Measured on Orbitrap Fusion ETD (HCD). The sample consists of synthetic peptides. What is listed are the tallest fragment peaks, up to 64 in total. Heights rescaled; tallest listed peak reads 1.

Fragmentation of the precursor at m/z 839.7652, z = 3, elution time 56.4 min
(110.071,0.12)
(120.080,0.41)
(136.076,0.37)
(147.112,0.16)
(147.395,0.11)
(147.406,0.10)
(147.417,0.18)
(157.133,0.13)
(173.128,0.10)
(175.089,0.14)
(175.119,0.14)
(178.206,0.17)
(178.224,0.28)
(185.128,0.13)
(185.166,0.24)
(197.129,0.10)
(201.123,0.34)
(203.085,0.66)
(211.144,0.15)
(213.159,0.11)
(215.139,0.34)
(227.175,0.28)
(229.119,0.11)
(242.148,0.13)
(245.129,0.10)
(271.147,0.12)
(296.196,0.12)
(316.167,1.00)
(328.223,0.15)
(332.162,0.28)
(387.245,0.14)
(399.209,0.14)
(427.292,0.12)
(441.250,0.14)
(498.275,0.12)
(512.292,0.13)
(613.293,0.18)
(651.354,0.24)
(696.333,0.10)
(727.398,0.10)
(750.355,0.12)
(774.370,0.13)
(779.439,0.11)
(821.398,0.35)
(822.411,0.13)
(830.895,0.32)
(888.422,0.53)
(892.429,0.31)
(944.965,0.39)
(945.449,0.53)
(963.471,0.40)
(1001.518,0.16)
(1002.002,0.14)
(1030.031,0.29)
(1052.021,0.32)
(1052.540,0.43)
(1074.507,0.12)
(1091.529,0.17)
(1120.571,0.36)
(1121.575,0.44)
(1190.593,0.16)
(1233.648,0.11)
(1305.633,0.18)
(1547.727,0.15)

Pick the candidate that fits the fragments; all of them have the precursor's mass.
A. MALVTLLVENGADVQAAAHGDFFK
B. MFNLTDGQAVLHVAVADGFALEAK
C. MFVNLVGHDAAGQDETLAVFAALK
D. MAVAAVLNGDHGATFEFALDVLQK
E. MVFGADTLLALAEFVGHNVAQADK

Candidate A, MALVTLLVENGADVQAAAHGDFFK. Matched b and y ions per candidate: 18 for A, 2 for B, 1 for C, 2 for D and 2 for E.

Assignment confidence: confident, 99%
What each peak is:
* 110.071 = H immonium
* 120.080 = F immonium
* 147.112 = y1+
* 157.133 = internal-AL-CO
* 173.128 = internal-VT-CO
* 175.089 = a2+
* 185.128 = internal-AL
* 185.166 = internal-LV-CO
* 197.129 = internal-TL-H2O
* 201.123 = internal-VT
* 203.085 = b2+
* 213.159 = internal-LV
* 215.139 = internal-TL
* 227.175 = internal-LL
* 229.119 = internal-VE
* 316.167 = b3+
* 328.223 = internal-TLL
* 427.292 = internal-LVTL
* 441.250 = y3+
* 498.275 = b5-H2O+
* 613.293 = y5+
* 750.355 = y6+
* 774.370 = y15++
* 821.398 = y7+
* 822.411 = y7+ M+1
* 888.422 = y17++
* 892.429 = y8+
* 944.965 = y18++
* 945.449 = y9-H2O+
* 963.471 = y9+
* 1001.518 = y19++
* 1030.031 = b21-H2O++
* 1052.021 = y20++
* 1052.540 = y20++ M+1
* 1074.507 = y10-NH3+
* 1091.529 = y10+
* 1190.593 = y11+
* 1305.633 = y12+
* 1547.727 = y15+